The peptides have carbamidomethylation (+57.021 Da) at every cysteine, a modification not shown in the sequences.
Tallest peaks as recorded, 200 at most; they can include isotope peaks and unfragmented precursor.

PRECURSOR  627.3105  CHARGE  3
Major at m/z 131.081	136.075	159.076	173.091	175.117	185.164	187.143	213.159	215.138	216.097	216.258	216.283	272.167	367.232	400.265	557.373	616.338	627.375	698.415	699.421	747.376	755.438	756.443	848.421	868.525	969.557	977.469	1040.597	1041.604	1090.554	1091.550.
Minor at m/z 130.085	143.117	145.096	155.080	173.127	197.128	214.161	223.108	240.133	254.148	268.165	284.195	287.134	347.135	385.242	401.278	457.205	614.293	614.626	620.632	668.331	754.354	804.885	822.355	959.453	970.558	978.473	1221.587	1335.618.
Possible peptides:
  SAITATNMLETMTDKPR, probability 99%
Mass error: -4.4 ppm; Intensity explained: 46%; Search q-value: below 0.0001; From protein: Pyruvate kinase (pyk, A0AAX1K3G1); Location: 301-317; Taxon: Streptococcus mutans
Ion assignments: a2 = 131.081, int. TA-CO = 145.096, int. TA-H2O = 155.080, b2 = 159.076, int. TA = 173.091, y1 = 175.117, int. IT-CO = 187.143, int. IT-H2O = 197.128, int. IT = 215.138, int. TN = 216.097, b3-H2O = 254.148, y2 = 272.167, int. ATN = 287.134, int. TNM = 347.135, y3 = 400.265, y5 = 616.338, y11(2+) = 668.331, y6 = 747.376, y13(2+) = 754.354, b15(2+) = 804.885, y7 = 848.421, y8-H2O = 959.453, y8 = 977.469, y8 isotope = 978.473, y9 = 1090.554, y9 isotope = 1091.550, y10 = 1221.587, y11 = 1335.618

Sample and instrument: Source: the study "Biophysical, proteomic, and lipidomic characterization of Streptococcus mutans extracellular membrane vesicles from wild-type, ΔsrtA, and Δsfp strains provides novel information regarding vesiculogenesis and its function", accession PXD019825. The biological source of the sample is Streptococcus mutans serotype C. Cleaved with trypsin. Mass spectrometer: Q Exactive HF.